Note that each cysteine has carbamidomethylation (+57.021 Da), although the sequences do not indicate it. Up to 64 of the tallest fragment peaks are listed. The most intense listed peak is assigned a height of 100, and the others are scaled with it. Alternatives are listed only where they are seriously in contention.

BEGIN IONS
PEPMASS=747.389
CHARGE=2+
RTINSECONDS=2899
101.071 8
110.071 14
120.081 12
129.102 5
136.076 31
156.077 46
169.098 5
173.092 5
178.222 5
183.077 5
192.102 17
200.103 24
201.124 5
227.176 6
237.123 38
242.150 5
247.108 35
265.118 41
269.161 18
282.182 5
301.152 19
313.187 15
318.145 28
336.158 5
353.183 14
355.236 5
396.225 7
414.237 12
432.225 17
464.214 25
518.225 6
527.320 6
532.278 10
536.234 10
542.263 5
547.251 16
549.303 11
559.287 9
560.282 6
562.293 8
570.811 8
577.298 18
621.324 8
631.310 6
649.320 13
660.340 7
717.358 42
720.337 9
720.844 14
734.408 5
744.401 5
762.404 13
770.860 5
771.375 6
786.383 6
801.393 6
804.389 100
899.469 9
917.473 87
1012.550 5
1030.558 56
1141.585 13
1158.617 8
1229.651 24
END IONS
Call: YTAQLLSGLDYLH [secure]
Elemental formula: C69H104N16O21; Theoretical neutral mass: 1492.7562 Da; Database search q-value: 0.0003; Observed mass: 1492.763 Da
Annotation: 101.071 immonium Q, 110.071 immonium H, 136.076 immonium Y, 156.077 y1, 173.092 internal TA, 200.103 internal AQ, 201.124 internal LS, 227.176 internal LL, 237.123 a2, 242.150 internal QL, 247.108 b2-18, 265.118 b2, 269.161 y2, 301.152 internal TAQ, 313.187 internal AQL, 318.145 b3-18, 336.158 b3, 355.236 internal QLL, 414.237 internal TAQL, 432.225 y3, 464.214 b4, 547.251 y4, 549.303 a5, 559.287 b5-18, 560.282 b5-18 isotope, 570.811 y10-18^2+, 577.298 b5, 660.340 y5, 717.358 y6, 786.383 y7-18, 804.389 y7, 899.469 y8-18, 917.473 y8, 1012.550 y9-18, 1030.558 y9, 1141.585 y10-17, 1158.617 y10, 1229.651 y11

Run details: Conditions of this sample: run type: standard; material: synthetic tryptic peptide pool. Acquired on Orbitrap Fusion ETD with HCD. Material: synthetic peptides.